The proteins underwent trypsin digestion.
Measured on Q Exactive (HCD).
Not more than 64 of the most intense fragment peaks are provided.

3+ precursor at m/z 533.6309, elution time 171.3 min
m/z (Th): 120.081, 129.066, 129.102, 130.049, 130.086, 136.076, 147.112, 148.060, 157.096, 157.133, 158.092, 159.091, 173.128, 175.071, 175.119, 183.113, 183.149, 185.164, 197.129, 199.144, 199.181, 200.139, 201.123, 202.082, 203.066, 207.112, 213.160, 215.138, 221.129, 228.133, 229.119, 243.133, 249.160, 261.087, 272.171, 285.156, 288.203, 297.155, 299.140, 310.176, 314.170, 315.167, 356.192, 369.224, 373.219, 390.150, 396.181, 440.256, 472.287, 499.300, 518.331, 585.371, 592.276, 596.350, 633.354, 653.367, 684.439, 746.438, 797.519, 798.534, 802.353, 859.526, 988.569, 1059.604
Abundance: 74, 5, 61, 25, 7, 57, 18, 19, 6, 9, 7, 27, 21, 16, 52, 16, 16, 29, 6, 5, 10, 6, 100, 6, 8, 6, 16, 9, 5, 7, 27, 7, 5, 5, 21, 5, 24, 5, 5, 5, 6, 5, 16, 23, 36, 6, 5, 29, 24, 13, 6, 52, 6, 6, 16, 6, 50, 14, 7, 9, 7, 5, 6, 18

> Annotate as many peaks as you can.
y1-NH3 = 158.092, a2 = 175.071, y1 = 175.119, b2 = 203.066, y4-NH3²⁺ = 228.133, internal GVQ = 285.156, y3-NH3 = 356.192, y3 = 373.219, y4 = 472.287, y5 = 585.371, y6 = 684.439, y7 = 797.519, b8 = 802.353

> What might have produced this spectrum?
1) DSSEGVQVLVIVPTR, 99%